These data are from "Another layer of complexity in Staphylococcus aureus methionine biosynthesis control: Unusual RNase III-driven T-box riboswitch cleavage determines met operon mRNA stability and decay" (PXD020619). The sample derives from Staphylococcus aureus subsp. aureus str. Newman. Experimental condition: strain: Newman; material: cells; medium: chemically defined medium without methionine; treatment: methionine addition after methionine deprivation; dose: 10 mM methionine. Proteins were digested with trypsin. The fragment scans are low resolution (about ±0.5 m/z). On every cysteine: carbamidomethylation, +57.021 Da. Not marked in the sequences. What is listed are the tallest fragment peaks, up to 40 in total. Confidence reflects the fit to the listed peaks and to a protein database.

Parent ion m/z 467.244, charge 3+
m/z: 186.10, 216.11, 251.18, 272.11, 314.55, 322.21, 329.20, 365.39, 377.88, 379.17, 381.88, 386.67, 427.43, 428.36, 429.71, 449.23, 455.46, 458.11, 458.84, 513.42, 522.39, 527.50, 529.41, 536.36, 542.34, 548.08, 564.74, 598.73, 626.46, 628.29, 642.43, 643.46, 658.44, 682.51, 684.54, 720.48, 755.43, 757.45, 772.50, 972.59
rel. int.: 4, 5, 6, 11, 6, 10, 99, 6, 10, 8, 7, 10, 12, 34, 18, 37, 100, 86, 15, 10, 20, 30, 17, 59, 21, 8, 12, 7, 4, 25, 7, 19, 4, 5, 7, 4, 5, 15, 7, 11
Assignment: GKDVEVETNVGPR (confidence 0.99)
Theoretical neutral mass: 1398.7103 Da; Share of listed intensity explained: 56%; Bond coverage: 8 of 12; Protein: Peptidase M20 dimerisation domain-containing protein (NWMN_0047, A0A0H3K5J0); Location: 49-61; Species: Staphylococcus aureus; Measured neutral mass: 1398.710 Da; Order not fixed by the main ion series: G1-K2, D3-E5, P12-R13
Explained peaks: y3 329.20, b10++ 536.36, y4 428.36, b10-H2O++ 527.50, b6 628.29, y5 542.34, y6 643.46, b8++ 429.71, b5 529.41, b7 757.45, y8-H2O++ 427.43, b11++ 564.74, b9 972.59, y2 272.11, y7++ 386.67, y7-H2O++ 377.88, y6++ 322.21, b7++ 379.17, y7 772.50, y7-NH3 755.43, y6-NH3 626.46, b2 186.10